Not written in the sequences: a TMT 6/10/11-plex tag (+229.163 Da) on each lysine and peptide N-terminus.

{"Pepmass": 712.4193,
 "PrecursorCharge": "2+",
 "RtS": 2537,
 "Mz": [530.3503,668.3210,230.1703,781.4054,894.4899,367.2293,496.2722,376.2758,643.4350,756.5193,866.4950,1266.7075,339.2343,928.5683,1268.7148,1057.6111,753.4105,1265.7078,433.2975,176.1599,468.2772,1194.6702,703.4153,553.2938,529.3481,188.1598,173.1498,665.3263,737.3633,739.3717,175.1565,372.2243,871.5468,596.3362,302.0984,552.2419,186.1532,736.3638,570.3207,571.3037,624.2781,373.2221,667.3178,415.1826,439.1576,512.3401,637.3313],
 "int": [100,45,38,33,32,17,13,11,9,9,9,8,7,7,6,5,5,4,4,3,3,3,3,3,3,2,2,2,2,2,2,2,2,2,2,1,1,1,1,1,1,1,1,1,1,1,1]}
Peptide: HEGDLIPGK [99%]
Modified residues: only the fixed ones
Calculated monoisotopic mass: 1422.8237 Da
Explained peaks: y3 = 530.35, b4 = 668.32, intact tag = 230.17, b5 = 781.41, b6 = 894.49, b1 = 367.23, b2 = 496.27, y1 = 376.28, y4 = 643.44, y5 = 756.52, a6 = 866.50, a1 = 339.23, y7 = 928.57, y8 = 1057.61, a5 = 753.41, y2 = 433.30, a2 = 468.28, parent-18^2 = 703.42, b3 = 553.29, y6 = 871.55, internal-EGD = 302.10, internal-EGDL = 415.18, y3-18 = 512.34

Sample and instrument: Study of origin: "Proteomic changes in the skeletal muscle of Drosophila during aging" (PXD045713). Species sampled: Drosophila melanogaster. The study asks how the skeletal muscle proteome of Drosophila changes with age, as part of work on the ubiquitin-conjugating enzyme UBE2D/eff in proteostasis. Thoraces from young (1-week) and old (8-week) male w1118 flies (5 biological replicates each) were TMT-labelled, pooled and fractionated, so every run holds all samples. Recorded for this sample: run type: fraction series; strain: w1118; material: thorax (skeletal muscle), male; mixed conditions: age 1 week and 8 weeks; fraction: 12. The proteins underwent trypsin digestion. Fragment spectra were generated by HCD and measured on Orbitrap Fusion.